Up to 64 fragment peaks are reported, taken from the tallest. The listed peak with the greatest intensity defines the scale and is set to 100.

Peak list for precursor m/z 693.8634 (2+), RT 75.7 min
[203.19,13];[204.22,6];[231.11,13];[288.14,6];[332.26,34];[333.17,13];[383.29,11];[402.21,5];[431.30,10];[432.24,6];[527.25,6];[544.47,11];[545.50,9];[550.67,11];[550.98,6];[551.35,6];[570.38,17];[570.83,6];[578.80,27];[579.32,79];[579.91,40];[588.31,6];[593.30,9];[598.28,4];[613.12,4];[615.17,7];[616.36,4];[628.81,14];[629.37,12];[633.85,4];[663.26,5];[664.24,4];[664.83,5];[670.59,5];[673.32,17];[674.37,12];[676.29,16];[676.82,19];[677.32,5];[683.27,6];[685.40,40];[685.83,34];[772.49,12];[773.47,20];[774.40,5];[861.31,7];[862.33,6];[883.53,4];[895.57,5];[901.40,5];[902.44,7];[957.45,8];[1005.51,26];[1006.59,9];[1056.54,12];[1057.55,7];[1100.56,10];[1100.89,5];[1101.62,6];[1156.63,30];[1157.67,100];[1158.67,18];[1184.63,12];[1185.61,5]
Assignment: MVGPTEVELVGAGK
Confidence: 99%
Other candidates: none
PTMs: none; Error: -7.4 ppm; Backbone bonds with an ion: 9 of 13; Source protein: Dihydrolipoyl dehydrogenase (AB1Y20_010686, A0AB34IQE0); Organism: Prymnesium parvum; Order taken from the database: P4-T5, G11-K14
What each peak is: 332.26 = y4, 431.30 = y5, 544.47 = y6, 673.32 = y7, 772.49 = y8, 901.40 = y9, 1156.63 = y12, 578.80 = y12++, 628.81 = y13++, 231.11 = b2, 288.14 = b3, 615.17 = b6, 527.25 = y6-NH3, 883.53 = y9-H2O, 598.28 = b6-NH3, 203.19 = a2, 685.83 = precursor-NH3++

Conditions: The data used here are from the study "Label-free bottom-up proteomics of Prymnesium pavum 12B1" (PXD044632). Sample from Prymnesium parvum. Proteins were digested with trypsin. For these measurements the instrument was Orbitrap Fusion and fragmentation was done by CID. Expect fragment mass errors of up to 0.5 m/z.